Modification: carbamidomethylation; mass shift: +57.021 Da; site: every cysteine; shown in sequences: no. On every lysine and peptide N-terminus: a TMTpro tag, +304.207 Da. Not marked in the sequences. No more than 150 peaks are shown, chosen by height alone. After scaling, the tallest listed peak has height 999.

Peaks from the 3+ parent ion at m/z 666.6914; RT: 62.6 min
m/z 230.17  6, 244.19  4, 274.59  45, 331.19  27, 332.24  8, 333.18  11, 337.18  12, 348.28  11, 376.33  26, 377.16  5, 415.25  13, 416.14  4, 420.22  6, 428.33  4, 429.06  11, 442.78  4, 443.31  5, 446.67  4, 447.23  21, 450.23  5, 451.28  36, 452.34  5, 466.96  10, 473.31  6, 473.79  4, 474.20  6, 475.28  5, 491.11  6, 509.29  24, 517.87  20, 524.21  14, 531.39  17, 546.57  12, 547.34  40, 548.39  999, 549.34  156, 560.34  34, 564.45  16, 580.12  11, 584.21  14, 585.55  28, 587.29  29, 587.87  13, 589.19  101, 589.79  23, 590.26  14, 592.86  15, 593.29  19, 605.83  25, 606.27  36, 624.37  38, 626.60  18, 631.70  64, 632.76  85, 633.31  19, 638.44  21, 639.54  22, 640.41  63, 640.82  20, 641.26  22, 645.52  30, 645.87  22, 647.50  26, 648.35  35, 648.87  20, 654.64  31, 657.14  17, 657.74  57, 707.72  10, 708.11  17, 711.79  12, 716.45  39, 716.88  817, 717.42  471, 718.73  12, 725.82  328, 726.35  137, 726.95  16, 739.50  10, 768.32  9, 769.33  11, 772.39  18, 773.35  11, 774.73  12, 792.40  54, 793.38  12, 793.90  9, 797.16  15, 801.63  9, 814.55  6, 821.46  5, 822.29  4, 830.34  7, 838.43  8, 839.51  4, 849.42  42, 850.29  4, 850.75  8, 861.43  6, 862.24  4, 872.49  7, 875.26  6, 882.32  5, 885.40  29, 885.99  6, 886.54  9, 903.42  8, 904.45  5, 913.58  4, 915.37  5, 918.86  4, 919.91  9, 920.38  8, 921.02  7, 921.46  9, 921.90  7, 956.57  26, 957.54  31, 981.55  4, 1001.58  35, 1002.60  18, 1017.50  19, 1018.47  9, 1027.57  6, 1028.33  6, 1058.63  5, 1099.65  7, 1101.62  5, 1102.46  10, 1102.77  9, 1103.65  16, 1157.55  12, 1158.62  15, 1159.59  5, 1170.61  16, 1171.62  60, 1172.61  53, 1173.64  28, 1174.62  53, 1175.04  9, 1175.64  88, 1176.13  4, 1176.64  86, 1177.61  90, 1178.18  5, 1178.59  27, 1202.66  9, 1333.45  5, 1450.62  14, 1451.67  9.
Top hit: DQPFGPACSSVPK (99%)
Elemental formula: C76[13C]14H142N18[15N]4O26S
Calculated mass: 1997.0537 Da
Share of listed intensity explained: 50%
Bond coverage: 8 of 12
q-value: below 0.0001
Protein match: Putative lipoprotein (KY5_4392c, A0A291QC87)
Protein positions: 67-79
Species: Streptomyces formicae
Peaks accounted for: y1 451.28 | y1 isotope 452.34 | b7^2+ 509.29 | y7-H2O^2+ 517.87 | y2 548.39 | y2 isotope 549.34 | b8^2+ 589.19 | b9^2+ 632.76 | y3 647.50 | y4-H2O 716.45 | b11-H2O^2+ or y11-H2O^2+ 716.88 | b11^2+ or y11^2+ 725.82 | b4 792.40 | b4 isotope 793.38 | b5 849.42 | b5 isotope 850.29 | b8 1177.61

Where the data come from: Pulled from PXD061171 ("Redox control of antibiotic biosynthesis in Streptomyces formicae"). The analysed material came from Streptomyces formicae. The study examines how the formicamycin biosynthetic gene cluster in Streptomyces formicae is regulated by its pathway-specific regulators, including the redox-sensitive MarR-family repressor ForJ. Whole-cell proteomics compared wild type with a forJ deletion mutant grown on solid medium, using TMT16plex multiplexing with high-pH reversed-phase fractionation. The sample: material: whole-cell biomass; medium: SFM agar; time: 5 days growth. For digestion, trypsin was used. Instrument: Orbitrap Eclipse; fragmentation: CID. Fragment m/z values are accurate only to about 0.5.